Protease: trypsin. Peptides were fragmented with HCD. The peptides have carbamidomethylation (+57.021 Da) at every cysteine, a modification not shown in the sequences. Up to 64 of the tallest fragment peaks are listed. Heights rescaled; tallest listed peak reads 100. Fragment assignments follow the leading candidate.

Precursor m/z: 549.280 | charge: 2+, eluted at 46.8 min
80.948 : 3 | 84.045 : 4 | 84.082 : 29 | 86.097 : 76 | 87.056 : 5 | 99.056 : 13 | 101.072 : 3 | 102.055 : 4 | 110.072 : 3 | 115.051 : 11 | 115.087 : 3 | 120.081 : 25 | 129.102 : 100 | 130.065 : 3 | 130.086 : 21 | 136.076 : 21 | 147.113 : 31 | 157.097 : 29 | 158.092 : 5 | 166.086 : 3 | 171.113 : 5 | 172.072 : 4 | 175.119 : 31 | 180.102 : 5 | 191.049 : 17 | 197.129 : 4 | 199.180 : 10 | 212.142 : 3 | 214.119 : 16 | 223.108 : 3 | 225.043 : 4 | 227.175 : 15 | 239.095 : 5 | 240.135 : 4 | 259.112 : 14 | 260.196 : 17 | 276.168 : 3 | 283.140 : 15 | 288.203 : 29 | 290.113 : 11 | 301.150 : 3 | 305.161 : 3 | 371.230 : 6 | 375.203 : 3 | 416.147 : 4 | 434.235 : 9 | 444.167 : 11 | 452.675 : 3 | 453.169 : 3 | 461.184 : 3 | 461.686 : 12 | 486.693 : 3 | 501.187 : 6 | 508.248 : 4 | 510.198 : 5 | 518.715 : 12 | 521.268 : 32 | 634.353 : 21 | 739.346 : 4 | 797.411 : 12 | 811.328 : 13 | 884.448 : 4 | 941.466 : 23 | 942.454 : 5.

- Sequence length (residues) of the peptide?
  Residue count: 10.

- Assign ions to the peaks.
  y1 = 175.119, y2 = 276.168, y4 = 434.235, y5 = 521.268, y6 = 634.353, y7 = 797.411, y8 = 884.448, y9 = 941.466, b1 = 157.097, b2 = 214.119, b3 = 301.150, y1-17 = 158.092, b3-18 = 283.140, a1 = 129.102, imm. L/I = 86.097, imm. Y = 136.076

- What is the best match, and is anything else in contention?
  (carb)-IGSYLSASTR
Reliability: highly likely, 90%

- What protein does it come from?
  N-terminal kinase-like protein (SCYL1, Q96KG9), residues 455 to 464.